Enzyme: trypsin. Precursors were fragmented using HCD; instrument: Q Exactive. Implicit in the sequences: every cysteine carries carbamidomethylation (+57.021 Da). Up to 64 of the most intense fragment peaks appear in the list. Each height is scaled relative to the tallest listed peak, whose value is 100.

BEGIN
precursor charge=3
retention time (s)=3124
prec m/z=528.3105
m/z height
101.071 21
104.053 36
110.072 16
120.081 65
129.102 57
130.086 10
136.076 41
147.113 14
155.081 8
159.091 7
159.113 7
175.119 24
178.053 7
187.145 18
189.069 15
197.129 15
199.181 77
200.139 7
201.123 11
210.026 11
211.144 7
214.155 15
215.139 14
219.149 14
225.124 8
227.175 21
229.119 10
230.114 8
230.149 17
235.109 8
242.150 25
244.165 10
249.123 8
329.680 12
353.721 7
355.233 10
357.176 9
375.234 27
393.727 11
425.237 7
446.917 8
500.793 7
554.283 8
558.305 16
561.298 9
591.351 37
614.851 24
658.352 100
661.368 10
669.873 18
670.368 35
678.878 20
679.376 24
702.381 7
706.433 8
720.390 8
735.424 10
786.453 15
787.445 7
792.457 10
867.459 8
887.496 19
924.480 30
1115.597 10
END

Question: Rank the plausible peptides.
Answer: LLQLDLTKPADISR (0.99)

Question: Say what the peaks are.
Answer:
* 101.071 = immonium Q
* 175.119 = y_1
* 199.181 = a_2
* 227.175 = b_2
* 329.680 = y_6^2
* 355.233 = b_3
* 357.176 = internal-QLD
* 375.234 = y_3
* 393.727 = y_7^2
* 500.793 = y_9^2
* 558.305 = y_10^2
* 561.298 = y_5
* 614.851 = y_11^2
* 658.352 = y_6
* 669.873 = y_12-H2O^2
* 670.368 = y_12-NH3^2
* 678.878 = y_12^2
* 679.376 = y_12^2 iso1
* 735.424 = y_13^2
* 786.453 = y_7
* 887.496 = y_8
* 1115.597 = y_10

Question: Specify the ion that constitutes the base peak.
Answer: The ion at m/z 658.352 is y_6, corresponding to the last 6 residues (PADISR), charge 1+.